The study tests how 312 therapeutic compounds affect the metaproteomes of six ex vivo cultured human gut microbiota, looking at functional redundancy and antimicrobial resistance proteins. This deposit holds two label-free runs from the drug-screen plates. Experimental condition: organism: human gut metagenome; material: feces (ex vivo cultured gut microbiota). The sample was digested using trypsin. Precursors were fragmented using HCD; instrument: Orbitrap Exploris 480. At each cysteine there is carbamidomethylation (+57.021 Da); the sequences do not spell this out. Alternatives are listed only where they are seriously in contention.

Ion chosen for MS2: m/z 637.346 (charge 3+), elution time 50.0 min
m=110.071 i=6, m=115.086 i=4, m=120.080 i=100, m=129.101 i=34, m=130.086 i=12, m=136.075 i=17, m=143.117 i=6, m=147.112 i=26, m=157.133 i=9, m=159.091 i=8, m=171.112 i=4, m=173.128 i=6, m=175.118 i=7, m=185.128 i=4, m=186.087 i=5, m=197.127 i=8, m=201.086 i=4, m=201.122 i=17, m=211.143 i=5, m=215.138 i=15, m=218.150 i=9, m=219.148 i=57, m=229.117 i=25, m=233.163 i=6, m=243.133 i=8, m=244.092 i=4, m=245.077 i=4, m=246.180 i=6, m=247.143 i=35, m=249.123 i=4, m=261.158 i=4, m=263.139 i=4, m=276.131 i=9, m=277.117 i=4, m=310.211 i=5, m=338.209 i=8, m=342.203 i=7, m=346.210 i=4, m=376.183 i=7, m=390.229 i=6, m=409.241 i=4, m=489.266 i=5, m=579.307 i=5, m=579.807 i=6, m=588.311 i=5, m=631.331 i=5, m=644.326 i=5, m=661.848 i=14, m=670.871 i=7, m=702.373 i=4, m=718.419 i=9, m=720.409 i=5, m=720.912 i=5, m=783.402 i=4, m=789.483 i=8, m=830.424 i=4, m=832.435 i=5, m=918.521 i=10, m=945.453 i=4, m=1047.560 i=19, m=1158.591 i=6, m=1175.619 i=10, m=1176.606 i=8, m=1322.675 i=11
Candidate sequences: {"VFVEIFQEEASKLTAAK": "firm, 99%"}
Modifications: none
Intensity explained: 73%
Cleavages seen: 10 of 16
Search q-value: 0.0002
Stretches of unproven order: V1-F2, E4-I5, A10-L13, T14-A15
Interpreted peaks:
F immonium: 120.080
y(1)-H2O: 129.101
y(1)-NH3: 130.086
y(1): 147.112
int LT-H2O: 197.127
int EA: 201.086
y(2)-NH3: 201.122
int LT: 215.138
y(2): 218.150
a(2): 219.148
int VE: 229.117
int IF-CO: 233.163
int EI: 243.133
b(2): 247.143
int IF: 261.158
int FQ: 276.131
int VEI: 342.203
b(3): 346.210
int FVE: 376.183
y(4): 390.229
int FVEI: 489.266
y(11)-H2O(2+): 579.307
y(11)-H2O(2+)+i: 579.807
y(11)(2+): 588.311
y(12)(2+): 661.848
y(8): 789.483
y(15)(2+): 832.435
y(9): 918.521
y(10): 1047.560
y(11)-NH3: 1158.591
y(11): 1175.619
y(12): 1322.675